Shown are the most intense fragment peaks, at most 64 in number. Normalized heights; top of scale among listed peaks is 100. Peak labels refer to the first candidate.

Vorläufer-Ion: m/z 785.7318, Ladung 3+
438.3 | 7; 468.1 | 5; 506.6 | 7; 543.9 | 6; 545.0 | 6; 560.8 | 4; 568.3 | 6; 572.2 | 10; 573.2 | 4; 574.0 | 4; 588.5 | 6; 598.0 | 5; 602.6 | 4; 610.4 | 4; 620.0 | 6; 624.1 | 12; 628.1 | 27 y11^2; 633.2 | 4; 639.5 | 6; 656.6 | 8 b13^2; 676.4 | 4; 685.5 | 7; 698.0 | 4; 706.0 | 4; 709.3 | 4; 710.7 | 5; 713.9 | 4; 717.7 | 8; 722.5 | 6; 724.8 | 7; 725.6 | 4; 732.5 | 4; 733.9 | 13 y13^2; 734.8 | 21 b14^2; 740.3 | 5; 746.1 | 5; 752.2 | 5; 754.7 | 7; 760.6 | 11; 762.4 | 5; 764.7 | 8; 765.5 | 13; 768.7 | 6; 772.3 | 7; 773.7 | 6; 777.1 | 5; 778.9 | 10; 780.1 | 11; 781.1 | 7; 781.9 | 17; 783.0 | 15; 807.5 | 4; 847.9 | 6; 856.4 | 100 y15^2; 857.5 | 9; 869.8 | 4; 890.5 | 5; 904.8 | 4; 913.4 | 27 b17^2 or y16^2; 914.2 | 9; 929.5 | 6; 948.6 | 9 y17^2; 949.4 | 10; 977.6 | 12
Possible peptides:
1) DGDDGANPFPDLPRPIFLSVGR - good
Modified residues: none
Calculated mass: 2354.1655 Da
Intensity explained: 35%
Precursor neutral mass: 2354.174 Da
Order not shown by the fragments: D1-G5, A6-N7, P8-F9, P10-D11, L12-P13, P15-R22

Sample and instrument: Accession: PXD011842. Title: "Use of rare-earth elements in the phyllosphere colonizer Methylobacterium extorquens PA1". The sample is from Methylorubrum extorquens PA1. The sample: strain: PA1; material: bacterial cells; setting: in planta (Arabidopsis thaliana phyllosphere). The digestion used trypsin. Mass spectrometer Orbitrap Fusion, fragmentation HCD. Low-resolution MS/MS; allow 0.5 m/z on fragment masses.